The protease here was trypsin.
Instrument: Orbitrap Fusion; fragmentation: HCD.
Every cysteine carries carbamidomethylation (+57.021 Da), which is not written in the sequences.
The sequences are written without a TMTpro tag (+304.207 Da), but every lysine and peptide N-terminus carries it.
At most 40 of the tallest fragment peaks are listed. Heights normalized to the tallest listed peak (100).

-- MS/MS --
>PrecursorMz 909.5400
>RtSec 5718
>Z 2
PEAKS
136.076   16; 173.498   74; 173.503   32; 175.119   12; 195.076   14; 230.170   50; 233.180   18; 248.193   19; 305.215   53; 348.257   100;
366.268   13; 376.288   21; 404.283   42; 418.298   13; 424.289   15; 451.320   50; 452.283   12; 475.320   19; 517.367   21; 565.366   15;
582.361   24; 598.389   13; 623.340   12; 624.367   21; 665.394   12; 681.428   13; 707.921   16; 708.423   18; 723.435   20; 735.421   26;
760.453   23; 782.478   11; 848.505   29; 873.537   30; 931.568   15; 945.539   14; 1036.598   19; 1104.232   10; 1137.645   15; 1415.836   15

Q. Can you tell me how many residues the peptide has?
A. Length: 10 residues.

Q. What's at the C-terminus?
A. K (lysine).

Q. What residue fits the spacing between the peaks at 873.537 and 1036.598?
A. Gap: 163.061 | Match: tyrosine (Y) | Residue mass: 163.063

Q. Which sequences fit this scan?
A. VLNELYTVMK
Estimated confidence: very high

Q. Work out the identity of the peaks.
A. 451.32 [y1] | 582.36 [y2] | 681.43 [y3] | 782.48 [y4] | 945.54 [y5] | 404.28 [b1] | 517.37 [b2] | 760.45 [b4] | 873.54 [b5] | 1036.60 [b6] | 1137.65 [b7] | 376.29 [a1] | 136.08 [imm. Y] | 305.22 [tag ion]

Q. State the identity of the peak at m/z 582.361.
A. The identity of the m/z 582.361 peak is y2: the last 2 residues (MK), charge 1+.

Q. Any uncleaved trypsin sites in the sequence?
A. Missed sites: 0.

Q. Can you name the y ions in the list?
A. y1, y2, y3, y4 and y5.